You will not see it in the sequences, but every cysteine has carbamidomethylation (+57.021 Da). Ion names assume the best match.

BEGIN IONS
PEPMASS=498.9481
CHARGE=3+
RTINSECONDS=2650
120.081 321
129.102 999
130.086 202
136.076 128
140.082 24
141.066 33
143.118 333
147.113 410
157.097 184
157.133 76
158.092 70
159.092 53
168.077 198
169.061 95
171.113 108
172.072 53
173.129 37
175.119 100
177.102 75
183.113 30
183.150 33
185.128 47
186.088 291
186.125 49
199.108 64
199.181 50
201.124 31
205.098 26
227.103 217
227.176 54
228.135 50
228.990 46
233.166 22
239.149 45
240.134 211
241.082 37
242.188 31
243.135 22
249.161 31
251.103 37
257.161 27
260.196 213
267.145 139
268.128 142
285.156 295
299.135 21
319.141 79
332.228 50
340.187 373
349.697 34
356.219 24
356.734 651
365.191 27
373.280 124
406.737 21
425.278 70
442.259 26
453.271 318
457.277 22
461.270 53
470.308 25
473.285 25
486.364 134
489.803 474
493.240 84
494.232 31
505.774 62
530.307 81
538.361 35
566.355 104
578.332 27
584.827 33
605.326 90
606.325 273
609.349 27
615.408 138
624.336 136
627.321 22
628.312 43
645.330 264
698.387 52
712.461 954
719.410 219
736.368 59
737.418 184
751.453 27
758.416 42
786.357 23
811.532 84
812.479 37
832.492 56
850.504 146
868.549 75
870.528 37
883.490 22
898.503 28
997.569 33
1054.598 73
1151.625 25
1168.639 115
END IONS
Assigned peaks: 147.11 = y1; 332.23 = y3; 461.27 = y4; 624.34 = y5; 737.42 = y6; 850.50 = y7; 997.57 = y8; 1054.60 = y9; 1168.64 = y10; 584.83 = y10^2; 719.41 = y13^2; 157.10 = b2; 228.14 = b3; 645.33 = b7; 758.42 = b8; 130.09 = y1-NH3; 606.33 = y5-H2O; 832.49 = y7-H2O; 1151.63 = y10-NH3; 627.32 = b7-H2O; 628.31 = b7-NH3; 129.10 = a2; 285.16 = AVN internal; 319.14 = NGF internal; 120.08 = Imm-F; 136.08 = Imm-Y
Interpretation: GVAVNGFILYEGKK 0.99
Chemical formula: C70H111N17O19
Precursor mass error: -1.2 ppm
Intensity explained: 37%
Backbone bonds with an ion: 12 of 13
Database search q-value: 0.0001

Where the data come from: The sample: organism: Metallosphaera javensis; material: whole cells; treatment: none (host monoculture). Proteolytic enzyme: trypsin. Instrument: Orbitrap Exploris 480, HCD.